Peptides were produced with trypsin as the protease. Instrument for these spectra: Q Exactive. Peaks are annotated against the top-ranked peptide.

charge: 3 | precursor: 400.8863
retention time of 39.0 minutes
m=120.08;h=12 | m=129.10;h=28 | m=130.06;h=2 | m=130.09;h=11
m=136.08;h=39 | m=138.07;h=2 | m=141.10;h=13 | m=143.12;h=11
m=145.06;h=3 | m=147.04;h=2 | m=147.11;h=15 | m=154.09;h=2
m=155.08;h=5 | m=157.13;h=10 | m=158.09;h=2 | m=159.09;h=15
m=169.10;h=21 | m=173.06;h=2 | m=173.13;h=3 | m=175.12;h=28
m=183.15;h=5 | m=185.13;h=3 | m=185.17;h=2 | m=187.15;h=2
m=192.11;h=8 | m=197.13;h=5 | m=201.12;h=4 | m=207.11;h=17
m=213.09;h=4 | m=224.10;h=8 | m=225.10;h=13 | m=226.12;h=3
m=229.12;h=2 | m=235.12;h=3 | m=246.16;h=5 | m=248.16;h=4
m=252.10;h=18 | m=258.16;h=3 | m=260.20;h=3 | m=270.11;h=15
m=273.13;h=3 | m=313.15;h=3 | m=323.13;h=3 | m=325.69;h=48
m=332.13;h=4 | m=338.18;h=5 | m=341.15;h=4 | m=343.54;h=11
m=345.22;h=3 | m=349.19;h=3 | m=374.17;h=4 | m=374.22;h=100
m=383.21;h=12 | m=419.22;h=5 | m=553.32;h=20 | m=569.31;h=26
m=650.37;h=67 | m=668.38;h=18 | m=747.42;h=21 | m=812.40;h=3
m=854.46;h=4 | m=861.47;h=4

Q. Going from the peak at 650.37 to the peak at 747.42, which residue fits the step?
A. The observed gap, 97.05, agrees with the residue mass of proline (P), 97.05.

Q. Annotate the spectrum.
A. 175.12 is y1 +R; 246.16 is y2 +A; 383.21 is y3 +H; 192.11 is y3++; 553.32 is y5 +GI; 650.37 is y6 +P; 325.69 is y6++; 747.42 is y7 +P; 374.22 is y7++; 343.54 is y10+++ +PAI; 173.06 is b2 +DG; 270.11 is b3 +P; 341.15 is b4 +A; 158.09 is y1-NH3; 252.10 is b3-H2O; 323.13 is b4-H2O; 145.06 is a2; 313.15 is a4; 141.10 is int. PA-CO; 155.08 is int. GP; 157.13 is int. AI-CO; 169.10 is int. PA; 185.13 is int. AI; 226.12 is int. GPA

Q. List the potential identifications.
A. DGPAIPPGIHAR - 99%